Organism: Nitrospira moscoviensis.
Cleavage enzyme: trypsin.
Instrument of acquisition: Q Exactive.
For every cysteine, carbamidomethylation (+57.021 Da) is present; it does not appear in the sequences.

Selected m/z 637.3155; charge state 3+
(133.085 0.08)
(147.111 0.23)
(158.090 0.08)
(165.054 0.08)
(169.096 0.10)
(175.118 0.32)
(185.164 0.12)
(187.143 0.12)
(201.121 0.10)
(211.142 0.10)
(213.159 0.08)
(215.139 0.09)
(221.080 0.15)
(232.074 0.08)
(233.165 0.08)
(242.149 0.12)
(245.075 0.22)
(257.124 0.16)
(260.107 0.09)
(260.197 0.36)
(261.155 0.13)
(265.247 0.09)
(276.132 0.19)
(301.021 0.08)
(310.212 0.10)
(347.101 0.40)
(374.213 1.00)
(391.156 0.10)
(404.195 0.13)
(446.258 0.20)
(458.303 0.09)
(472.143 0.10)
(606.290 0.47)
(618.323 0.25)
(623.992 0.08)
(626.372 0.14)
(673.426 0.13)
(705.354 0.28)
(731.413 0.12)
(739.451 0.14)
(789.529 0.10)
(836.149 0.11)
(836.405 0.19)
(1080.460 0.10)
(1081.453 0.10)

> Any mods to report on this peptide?
No modifications to list.

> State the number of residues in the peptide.
The peptide has 16 residues.

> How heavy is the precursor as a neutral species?
1908.925 Da, which is the difference m/z − 1.00728 multiplied by 3.

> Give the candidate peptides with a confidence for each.
1. ITFQQLVDEMVCADLK: confident

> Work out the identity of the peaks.
y1 (147.111); y2 (260.197); y4 (446.258); y5 (606.290); y6 (705.354); y7 (836.405); y9 (1080.460); b2 (215.139); b5 (618.323); b6 (731.413); a2 (187.143); internal-CAD (347.101); internal-FQQ (404.195)

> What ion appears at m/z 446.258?
Ion: y4. m/z: 446.258. Corresponds to the last 4 residues (ADLK), charge 1+.

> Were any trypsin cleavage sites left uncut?
It has none.